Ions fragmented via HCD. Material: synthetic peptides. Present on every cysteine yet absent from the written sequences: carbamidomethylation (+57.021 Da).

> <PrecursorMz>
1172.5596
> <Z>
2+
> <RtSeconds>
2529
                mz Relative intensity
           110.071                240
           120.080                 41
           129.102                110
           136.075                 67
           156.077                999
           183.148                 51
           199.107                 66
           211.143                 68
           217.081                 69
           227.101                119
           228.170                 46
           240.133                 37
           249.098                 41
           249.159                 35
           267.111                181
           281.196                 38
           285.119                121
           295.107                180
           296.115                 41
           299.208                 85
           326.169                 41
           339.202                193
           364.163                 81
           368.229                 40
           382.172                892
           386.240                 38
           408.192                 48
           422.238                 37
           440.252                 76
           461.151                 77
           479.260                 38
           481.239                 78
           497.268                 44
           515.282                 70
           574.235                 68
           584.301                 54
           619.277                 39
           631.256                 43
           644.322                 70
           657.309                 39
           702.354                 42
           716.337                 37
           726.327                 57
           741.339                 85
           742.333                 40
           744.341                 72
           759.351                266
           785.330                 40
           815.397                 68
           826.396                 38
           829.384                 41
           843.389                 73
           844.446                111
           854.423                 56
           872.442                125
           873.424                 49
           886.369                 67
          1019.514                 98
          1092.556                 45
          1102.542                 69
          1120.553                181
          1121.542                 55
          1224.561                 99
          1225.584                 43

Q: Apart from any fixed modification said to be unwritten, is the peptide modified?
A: No, there is none to report.

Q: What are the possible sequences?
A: KGLSEEDIFTPLQTGSCVPEH
Estimated confidence: very strong, 99%

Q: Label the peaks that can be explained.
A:
| m/z | ion |
|---|---|
| 156.08 | y1 |
| 382.17 | y3 |
| 759.35 | b7 |
| 110.07 | immonium H |
| 339.20 | int(PLQ) |
| 267.11 | y2-18 |
| 1120.55 | b10 |
| 872.44 | b8 |
| 285.12 | y2 |
| 227.10 | int(PE) |
| 844.45 | a8 |
| 1224.56 | y11 |
| 1019.51 | b9 |
| 741.34 | b7-18 |
| 299.21 | b3 |
| 364.16 | y3-18 |
| 481.24 | y4 |
| 461.15 | int(SEED) |
| 440.25 | int(TPLQ) |
| 644.32 | b6 |
| 515.28 | b5 |
| 217.08 | int(SE) |
| 1102.54 | b10-18 |
| 211.14 | int(PL) |
| 886.37 | y8 |
| 199.11 | int(TP) |
| 854.42 | b8-18 |
| 584.30 | int(PLQTGS) |
| 183.15 | int(PL-28) |
| 1092.56 | a10 |
| 497.27 | b5-18 |
| 326.17 | int(VPE) |
| 120.08 | immonium F |
| 785.33 | y7 |
| 742.33 | b7-17 |
| 368.23 | b4-18 |
| 281.20 | b3-18 |
| 386.24 | b4 |

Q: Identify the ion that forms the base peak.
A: Ion: y1. m/z: 156.077. Corresponds to the last residue (H), charge 1+.

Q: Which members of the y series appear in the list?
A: y1, y2, y3, y4, y7, y8 and y11.

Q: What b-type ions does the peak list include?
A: b3, b4, b5, b6, b7, b8, b9 and b10.

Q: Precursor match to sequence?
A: The computed m/z is 1172.5599; the error is therefore -0.3 ppm.